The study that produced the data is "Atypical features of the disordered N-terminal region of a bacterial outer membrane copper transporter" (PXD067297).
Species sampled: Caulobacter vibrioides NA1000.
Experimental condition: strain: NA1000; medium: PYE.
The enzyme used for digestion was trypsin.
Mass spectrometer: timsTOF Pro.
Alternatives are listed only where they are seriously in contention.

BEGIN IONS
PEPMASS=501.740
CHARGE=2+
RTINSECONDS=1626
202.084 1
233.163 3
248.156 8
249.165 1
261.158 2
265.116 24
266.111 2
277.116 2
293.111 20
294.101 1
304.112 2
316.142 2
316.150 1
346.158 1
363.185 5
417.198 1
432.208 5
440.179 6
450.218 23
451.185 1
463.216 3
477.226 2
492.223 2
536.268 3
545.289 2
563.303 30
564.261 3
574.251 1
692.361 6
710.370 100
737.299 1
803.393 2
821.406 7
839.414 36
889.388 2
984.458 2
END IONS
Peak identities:
363.185 → y3 +DTK
450.218 → y4 +S
563.303 → y5 +L
710.370 → y6 +F
839.414 → y7 +E
293.111 → b2 +YE
440.179 → b3 +F
346.158 → y3-NH3
432.208 → y4-H2O
545.289 → y5-H2O
692.361 → y6-H2O
821.406 → y7-H2O
265.116 → a2
233.163 → internal-FL-CO
261.158 → internal-FL
277.116 → internal-EF
304.112 → internal-SDT
316.150 → internal-LSD
417.198 → internal-LSDT
463.216 → internal-FLSD
Ranking:
1. YEFLSDTK	high, 99%
Mods: none | Molecular formula: C46H67N9O16 | Intensity explained: 89% | Backbone bonds with an ion: 5 of 7 | Precursor neutral mass: 1001.465 Da | Peptide ends: one end was not made by the enzyme